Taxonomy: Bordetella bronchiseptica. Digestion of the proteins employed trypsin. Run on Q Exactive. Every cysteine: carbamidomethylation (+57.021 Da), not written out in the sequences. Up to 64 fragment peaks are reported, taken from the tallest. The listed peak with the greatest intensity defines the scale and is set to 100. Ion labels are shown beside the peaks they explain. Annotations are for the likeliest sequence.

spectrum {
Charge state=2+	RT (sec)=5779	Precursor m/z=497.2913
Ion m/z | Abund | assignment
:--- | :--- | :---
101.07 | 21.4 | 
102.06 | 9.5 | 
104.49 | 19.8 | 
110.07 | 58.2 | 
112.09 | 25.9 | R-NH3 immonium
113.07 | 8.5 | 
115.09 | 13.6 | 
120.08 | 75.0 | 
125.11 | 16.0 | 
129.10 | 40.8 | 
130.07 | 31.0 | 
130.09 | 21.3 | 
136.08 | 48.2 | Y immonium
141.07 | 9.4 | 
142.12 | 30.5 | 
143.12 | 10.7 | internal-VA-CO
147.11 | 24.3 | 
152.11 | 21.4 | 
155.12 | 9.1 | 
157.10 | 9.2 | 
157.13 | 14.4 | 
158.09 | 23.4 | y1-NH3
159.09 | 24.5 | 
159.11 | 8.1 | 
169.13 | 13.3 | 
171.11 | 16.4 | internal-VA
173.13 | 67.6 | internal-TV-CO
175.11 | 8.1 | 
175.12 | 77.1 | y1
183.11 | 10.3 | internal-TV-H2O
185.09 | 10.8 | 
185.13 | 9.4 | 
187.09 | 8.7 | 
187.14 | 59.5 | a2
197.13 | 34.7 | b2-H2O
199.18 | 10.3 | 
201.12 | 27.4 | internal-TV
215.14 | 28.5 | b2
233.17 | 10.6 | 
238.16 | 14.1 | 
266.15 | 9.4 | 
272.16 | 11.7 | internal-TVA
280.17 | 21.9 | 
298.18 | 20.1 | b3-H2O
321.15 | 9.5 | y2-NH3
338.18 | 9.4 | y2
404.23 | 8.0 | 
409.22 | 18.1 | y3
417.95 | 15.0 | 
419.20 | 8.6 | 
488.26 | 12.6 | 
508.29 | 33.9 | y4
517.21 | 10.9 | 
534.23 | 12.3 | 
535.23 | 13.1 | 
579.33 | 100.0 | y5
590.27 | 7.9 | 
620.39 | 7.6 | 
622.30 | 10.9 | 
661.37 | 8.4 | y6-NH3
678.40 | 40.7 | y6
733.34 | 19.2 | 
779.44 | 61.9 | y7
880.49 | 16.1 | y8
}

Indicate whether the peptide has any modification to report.
No reportable modification.

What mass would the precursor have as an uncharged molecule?
That works out to 992.568 Da: (m/z − 1.00728) × 2.

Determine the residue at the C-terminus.
Arginine, symbol R.

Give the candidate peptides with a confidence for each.
LTTVAVAYR
Confidence: near certain

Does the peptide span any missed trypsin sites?
Missed sites: 0.

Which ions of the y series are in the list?
y1, y2, y3, y4, y5, y6, y7 and y8.